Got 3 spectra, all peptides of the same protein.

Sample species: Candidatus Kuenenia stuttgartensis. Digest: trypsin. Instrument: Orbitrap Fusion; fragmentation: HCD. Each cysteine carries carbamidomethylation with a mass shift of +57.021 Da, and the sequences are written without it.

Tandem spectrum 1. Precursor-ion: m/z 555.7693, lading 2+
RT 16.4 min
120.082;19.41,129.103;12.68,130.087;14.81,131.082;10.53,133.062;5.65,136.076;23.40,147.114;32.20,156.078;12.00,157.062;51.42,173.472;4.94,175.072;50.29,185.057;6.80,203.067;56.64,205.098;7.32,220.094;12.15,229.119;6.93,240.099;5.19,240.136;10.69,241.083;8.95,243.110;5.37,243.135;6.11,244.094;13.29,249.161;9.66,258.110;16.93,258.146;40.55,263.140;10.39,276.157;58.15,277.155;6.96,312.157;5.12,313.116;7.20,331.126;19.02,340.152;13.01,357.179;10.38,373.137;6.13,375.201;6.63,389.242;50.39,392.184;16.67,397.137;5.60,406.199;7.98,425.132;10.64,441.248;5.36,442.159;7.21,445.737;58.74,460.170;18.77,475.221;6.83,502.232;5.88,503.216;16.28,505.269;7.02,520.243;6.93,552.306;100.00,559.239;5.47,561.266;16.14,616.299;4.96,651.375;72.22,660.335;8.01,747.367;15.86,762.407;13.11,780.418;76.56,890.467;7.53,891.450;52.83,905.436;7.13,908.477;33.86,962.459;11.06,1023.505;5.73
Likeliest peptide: SDQEVYIEK
ID confidence: high, 99%
Also possible: -
Marked peaks: y(1)-H2O (129.103); y(1)-NH3 (130.087); imm(Y) (136.076); y(1) (147.114); a(2) (175.072); b(2)-H2O (185.057); b(2) (203.067); internal EV (229.119); internal QE-H2O (240.099); internal IE (243.135); internal DQ (244.094); internal YI-CO (249.161); internal QE (258.110); y(2)-H2O (258.146); internal VY (263.140); y(2) (276.157); internal YI (277.155); b(3)-H2O (313.116); b(3) (331.126); internal QEV (357.179); internal DQE (373.137); y(3) (389.242); internal EVY (392.184); internal YIE (406.199); b(4)-H2O (442.159); y(7)-H2O 2+ (445.737); b(4) (460.170); internal EVYI (505.269); internal QEVY (520.243); y(4) (552.306); b(5) (559.239); y(5) (651.375); y(6)-H2O (762.407); y(6) (780.418); y(7)-H2O (890.467); y(7)-NH3 (891.450); y(7) (908.477); y(8) (1023.505)

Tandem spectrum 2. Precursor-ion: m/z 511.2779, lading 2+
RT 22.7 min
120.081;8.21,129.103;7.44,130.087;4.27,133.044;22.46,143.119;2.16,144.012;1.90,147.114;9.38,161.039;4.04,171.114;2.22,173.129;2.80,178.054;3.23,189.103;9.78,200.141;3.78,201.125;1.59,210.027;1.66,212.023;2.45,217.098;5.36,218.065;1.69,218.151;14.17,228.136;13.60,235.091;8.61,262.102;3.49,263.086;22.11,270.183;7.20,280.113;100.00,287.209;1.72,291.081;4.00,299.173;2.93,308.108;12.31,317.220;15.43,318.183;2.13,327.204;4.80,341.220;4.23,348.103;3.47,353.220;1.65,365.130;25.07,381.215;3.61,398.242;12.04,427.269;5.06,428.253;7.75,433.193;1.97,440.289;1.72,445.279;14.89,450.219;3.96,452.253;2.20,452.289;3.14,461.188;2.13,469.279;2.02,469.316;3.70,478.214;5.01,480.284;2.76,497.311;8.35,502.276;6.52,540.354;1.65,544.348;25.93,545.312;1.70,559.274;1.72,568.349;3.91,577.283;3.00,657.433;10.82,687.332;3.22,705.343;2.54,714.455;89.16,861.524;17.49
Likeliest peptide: CFGLVQVAK
ID confidence: high, 99%
Also possible: -
Marked peaks: imm(F) (120.081); y(1)-H2O (129.103); y(1)-NH3 (130.087); a(1) (133.044); internal GL-CO (143.119); y(1) (147.114); internal GL (171.114); y(2)-H2O (200.141); y(2)-NH3 (201.125); y(2) (218.151); internal VQ (228.136); internal GLV (270.183); a(2) (280.113); internal QVA (299.173); b(2) (308.108); y(3) (317.220); internal FGL (318.183); internal VQV (327.204); internal LVQ (341.220); b(3) (365.130); internal GLVQ (398.242); y(4)-H2O (427.269); y(4)-NH3 (428.253); internal LVQV (440.289); y(4) (445.279); a(4) (450.219); b(4) (478.214); parent-H2O 2+ (502.276); y(5) (544.348); b(5)-H2O (559.274); b(5) (577.283); y(6) (657.433); b(6)-H2O (687.332); b(6) (705.343); y(7) (714.455); y(8) (861.524)

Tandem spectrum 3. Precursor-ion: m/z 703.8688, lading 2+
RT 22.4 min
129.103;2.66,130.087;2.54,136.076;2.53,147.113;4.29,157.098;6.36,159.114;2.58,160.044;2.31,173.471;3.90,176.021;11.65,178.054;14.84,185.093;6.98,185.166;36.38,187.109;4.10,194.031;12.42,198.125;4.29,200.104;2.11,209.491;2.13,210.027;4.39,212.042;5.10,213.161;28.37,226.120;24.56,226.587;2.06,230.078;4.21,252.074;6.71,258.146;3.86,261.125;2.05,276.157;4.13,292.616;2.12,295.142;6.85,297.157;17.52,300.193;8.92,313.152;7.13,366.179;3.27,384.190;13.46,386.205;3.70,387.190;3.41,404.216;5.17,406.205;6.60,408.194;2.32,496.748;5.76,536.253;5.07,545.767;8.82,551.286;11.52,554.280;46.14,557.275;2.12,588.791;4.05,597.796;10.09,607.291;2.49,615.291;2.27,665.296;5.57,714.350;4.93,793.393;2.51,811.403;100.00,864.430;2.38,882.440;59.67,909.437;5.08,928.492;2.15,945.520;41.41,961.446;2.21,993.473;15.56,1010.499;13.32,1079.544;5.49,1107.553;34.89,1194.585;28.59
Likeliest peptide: LVSPQAPYFQEK
ID confidence: high, 99%
Also possible: -
Marked peaks: y(1)-H2O (129.103); y(1)-NH3 (130.087); imm(Y) (136.076); y(1) (147.113); internal SP-CO (157.098); internal VS-CO (159.114); internal SP (185.093); a(2) (185.166); internal VS (187.109); internal PQ-CO (198.125); internal QA (200.104); b(2) (213.161); internal PQ (226.120); y(2)-H2O (258.146); internal PY (261.125); y(2) (276.157); internal SPQ-H2O (295.142); internal PQA (297.157); b(3) (300.193); internal SPQ (313.152); internal SPQA (384.190); y(3)-H2O (386.205); y(3)-NH3 (387.190); y(3) (404.216); y(6) 2+ (406.205); internal PYF (408.194); y(8)-H2O 2+ (496.748); internal PYFQ (536.253); y(9)-NH3 2+ (545.767); y(4) (551.286); y(9) 2+ (554.280); internal PQAPY (557.275); y(10)-H2O 2+ (588.791); y(10) 2+ (597.796); internal PYFQE (665.296); y(5) (714.350); y(6)-H2O (793.393); y(6) (811.403); y(7)-H2O (864.430); y(7) (882.440); y(8)-NH3 (993.473); y(8) (1010.499); y(9) (1107.553); y(10) (1194.585)

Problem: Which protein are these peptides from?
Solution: 4Fe-4S ferredoxin (KsCSTR_40350, Q1Q7P0, Kuenenia stuttgartiensis).

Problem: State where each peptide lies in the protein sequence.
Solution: LVSPQAPYFQEK (39-50), SDQEVYIEK (85-93), CFGLVQVAK (116-124).

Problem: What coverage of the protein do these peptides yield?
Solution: The protein has 153 residues and they cover 30 of them (20%).